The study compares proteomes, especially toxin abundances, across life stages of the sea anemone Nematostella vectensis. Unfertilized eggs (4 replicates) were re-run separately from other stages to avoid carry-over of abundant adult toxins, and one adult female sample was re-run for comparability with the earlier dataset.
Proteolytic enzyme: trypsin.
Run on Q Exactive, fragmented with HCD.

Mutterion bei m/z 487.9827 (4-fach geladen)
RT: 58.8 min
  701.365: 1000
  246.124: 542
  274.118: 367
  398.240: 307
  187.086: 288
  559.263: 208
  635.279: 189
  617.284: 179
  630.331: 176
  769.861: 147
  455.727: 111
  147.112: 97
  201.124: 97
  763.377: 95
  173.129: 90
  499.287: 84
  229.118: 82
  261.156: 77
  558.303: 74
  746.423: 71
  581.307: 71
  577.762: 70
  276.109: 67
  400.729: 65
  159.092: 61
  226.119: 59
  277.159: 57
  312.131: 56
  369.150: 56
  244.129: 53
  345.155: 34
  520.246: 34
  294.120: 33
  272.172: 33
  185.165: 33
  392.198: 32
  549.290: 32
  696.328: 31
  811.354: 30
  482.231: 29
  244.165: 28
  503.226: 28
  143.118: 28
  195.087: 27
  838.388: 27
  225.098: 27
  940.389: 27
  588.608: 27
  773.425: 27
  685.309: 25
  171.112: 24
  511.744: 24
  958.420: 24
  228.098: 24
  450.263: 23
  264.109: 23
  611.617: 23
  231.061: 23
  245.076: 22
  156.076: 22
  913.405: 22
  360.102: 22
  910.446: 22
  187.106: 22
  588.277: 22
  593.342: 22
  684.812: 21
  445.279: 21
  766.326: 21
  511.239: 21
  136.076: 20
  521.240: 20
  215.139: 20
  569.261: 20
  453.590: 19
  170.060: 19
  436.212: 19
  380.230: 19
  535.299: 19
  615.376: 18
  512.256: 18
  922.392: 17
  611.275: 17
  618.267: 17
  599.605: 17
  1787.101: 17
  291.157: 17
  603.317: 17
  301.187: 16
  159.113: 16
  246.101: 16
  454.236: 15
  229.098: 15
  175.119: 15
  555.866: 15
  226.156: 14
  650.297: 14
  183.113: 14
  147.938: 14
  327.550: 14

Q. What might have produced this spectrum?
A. VSSHGLVDDEFKNEMNK
Assignment confidence: 99%

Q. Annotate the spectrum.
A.
559.263  y14(3+)
635.279  y5
617.284  y16(3+)
769.861  y13(2+)
455.727  y7(2+)
147.112  y1
763.377  y6
261.156  y2
581.307  b6
577.762  y9(2+)
312.131  SSH internal
369.150  SSHG internal
244.129  y2-NH3
520.246  b10(2+)
294.120  SSH-H2O internal
392.198  y3
503.226  y4-H2O
838.388  y14(2+)
588.608  y15(3+) isotope
685.309  y11(2+) isotope
511.744  b10-H2O(2+) isotope
360.102  DDE internal
910.446  y7
187.106  b2
588.277  y15(3+)
684.812  y11(2+)
511.239  b10-H2O(2+)
521.240  y4
291.157  b6(2+)
159.113  a2

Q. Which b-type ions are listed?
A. b2, b6 and b10.

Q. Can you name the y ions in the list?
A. y1, y2, y3, y4, y5, y6, y7, y9, y11, y13, y14, y15 and y16.